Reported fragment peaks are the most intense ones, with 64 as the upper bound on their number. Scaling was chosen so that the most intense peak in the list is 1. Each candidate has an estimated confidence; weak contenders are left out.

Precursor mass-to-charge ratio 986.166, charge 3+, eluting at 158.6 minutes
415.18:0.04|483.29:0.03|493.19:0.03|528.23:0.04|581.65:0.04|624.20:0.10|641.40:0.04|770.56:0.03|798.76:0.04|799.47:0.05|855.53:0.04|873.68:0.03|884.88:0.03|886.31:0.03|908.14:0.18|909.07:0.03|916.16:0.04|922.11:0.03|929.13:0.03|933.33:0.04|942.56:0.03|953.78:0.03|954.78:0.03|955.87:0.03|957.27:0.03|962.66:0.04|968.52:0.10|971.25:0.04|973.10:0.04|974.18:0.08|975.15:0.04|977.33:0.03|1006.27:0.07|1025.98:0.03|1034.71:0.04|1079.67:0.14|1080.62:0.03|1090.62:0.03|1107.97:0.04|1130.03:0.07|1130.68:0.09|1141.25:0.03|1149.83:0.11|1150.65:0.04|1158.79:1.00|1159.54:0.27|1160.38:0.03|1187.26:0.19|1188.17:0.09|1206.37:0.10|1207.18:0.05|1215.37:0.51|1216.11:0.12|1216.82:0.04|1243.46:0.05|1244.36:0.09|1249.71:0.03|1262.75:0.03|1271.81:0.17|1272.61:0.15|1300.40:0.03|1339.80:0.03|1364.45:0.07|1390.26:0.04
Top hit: [Carbamidomethyl]-GDGQLLGTFSTLIGSLNTSYQLWYHK (confidence 0.35)
Assignments:
1339.80 → y10
855.53 → y14(2+)
962.66 → y16(2+)
1006.27 → y17(2+)
1079.67 → y18(2+)
1130.03 → y19(2+)
1158.79 → y20(2+)
1215.37 → y21(2+)
1271.81 → y22(2+)
1364.45 → y24(2+)
415.18 → b4
528.23 → b5
641.40 → b6
799.47 → b8
1149.83 → y20-18(2+)
1206.37 → y21-18(2+)
908.14 → b18-18(2+)
624.20 → b6-17 or b12(2+)

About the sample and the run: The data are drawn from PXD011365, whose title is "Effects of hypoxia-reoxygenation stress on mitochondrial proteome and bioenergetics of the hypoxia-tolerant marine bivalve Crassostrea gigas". Origin (species): Magallana gigas. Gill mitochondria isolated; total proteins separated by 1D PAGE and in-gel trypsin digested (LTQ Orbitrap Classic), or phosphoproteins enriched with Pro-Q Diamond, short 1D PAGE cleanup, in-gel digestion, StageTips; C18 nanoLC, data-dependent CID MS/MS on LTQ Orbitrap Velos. Conditions of this sample: material: gill mitochondria; extract: phosphoprotein-enriched mitochondrial proteins. Protease: trypsin. Dissociation method: CID. Fragments were measured at unit resolution, so match them within 0.5 m/z.